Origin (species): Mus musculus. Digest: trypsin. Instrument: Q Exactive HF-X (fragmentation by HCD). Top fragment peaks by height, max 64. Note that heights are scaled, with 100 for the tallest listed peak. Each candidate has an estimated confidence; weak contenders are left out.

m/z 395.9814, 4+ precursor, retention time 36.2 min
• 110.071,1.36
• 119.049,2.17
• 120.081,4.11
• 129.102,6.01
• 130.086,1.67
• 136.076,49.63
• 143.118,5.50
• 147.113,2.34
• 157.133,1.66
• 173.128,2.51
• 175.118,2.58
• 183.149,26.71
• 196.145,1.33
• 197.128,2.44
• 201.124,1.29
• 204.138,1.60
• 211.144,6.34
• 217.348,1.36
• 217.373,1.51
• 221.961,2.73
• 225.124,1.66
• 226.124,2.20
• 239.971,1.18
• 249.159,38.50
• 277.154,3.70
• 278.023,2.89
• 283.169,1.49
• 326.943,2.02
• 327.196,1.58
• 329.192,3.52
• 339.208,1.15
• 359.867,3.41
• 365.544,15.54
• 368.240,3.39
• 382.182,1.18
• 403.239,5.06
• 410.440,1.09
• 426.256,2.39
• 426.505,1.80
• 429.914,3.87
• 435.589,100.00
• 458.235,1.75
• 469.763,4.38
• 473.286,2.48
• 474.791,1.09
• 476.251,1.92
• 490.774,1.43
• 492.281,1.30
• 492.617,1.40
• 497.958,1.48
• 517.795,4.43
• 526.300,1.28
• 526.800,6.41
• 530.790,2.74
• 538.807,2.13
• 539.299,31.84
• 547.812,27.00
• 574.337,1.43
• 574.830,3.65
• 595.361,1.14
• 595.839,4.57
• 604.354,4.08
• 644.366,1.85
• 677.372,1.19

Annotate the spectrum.
175.12 y1+ +R, 329.19 y3+ +GP, 458.24 y4+ +E, 547.81 y9++, 365.54 y9+++, 604.35 y10++ +L, 403.24 y10+++, 435.59 y11+++ +P, 326.94 y11++++, 473.29 y12+++ +I, 277.15 b2+ +YI, 426.26 y7-H2O++, 490.77 y8-NH3++, 538.81 y9-H2O++, 539.30 y9-NH3++, 595.84 y10-NH3++, 644.37 y11-NH3++, 249.16 a2+, 183.15 internal IP-CO, 211.14 internal IP, 136.08 Y immonium, 327.20 y11++++ 13C

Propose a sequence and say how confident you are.
YIPLPQRVREGPR, 0.98